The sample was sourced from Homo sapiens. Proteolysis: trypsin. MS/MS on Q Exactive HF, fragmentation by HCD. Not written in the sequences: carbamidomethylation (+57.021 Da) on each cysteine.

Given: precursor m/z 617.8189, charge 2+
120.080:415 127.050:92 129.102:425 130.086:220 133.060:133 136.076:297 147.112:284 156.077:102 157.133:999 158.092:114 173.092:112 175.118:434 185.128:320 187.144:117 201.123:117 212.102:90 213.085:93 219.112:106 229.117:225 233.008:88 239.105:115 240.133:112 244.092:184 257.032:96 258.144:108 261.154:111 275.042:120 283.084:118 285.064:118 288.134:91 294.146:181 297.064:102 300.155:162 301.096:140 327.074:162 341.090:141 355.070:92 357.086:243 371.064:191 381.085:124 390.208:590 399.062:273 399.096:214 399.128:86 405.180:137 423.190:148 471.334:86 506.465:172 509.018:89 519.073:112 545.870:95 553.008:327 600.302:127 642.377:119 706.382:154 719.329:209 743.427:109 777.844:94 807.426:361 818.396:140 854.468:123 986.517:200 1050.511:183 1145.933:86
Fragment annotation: y(1)-18 at 129.102, y(1)-17 at 130.086, y(1) at 147.112, a(2) at 157.133, b(2) at 185.128, y(2) at 294.146, b(3) at 300.155, y(3)-18 at 405.180, y(3) at 423.190, y(6)-64 at 642.377, y(6) at 706.382, y(7)-64 at 743.427, y(7) at 807.426, y(9)-64 at 986.517, y(9) at 1050.511
Matches:
#1 ALDQTGLLEM[+15.9949]K 0.99
PTMs: oxidation on M10
Precursor error: -3.4 ppm
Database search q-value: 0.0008
Observed mass: 1233.623 Da
Peptide ends: one end was not made by the enzyme
Residues whose order the peaks leave open: A1-L2, G6-L8